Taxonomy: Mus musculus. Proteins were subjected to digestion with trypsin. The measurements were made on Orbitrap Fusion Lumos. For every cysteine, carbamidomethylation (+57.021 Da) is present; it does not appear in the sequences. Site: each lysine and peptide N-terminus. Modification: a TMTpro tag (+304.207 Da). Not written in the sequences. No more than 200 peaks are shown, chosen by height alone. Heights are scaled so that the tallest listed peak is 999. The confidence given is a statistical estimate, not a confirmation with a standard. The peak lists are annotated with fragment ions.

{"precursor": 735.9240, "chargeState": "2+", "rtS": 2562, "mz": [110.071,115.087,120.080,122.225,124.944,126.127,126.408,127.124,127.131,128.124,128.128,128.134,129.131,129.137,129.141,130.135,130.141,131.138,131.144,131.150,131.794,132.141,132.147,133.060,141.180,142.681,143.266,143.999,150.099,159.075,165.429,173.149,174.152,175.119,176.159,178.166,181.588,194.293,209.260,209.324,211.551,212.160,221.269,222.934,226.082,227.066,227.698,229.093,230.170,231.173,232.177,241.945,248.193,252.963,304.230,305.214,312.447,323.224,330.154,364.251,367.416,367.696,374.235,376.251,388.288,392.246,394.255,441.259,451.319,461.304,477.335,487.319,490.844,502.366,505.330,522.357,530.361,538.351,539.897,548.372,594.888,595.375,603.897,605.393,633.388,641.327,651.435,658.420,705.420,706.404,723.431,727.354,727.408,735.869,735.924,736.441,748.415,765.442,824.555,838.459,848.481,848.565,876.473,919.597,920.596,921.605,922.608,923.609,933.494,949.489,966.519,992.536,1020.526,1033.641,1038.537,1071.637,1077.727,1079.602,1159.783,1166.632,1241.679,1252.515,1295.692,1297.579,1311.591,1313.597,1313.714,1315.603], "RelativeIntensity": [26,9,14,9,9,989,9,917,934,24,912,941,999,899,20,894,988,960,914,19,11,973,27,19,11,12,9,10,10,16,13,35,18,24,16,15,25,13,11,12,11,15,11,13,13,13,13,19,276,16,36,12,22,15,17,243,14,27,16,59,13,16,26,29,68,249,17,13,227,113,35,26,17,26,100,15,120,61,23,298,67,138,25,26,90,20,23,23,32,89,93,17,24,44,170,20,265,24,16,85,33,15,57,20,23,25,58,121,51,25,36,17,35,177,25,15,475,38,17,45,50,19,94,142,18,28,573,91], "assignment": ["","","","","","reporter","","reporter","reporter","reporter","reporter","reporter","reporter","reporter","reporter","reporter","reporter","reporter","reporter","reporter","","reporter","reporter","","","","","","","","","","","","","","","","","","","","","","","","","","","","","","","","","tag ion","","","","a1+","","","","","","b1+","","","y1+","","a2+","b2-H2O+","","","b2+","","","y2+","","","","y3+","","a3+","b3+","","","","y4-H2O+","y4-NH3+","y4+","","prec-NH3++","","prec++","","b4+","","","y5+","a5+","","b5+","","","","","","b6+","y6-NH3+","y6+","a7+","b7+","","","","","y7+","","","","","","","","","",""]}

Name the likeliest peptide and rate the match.
SLQDQGSK, probability 99%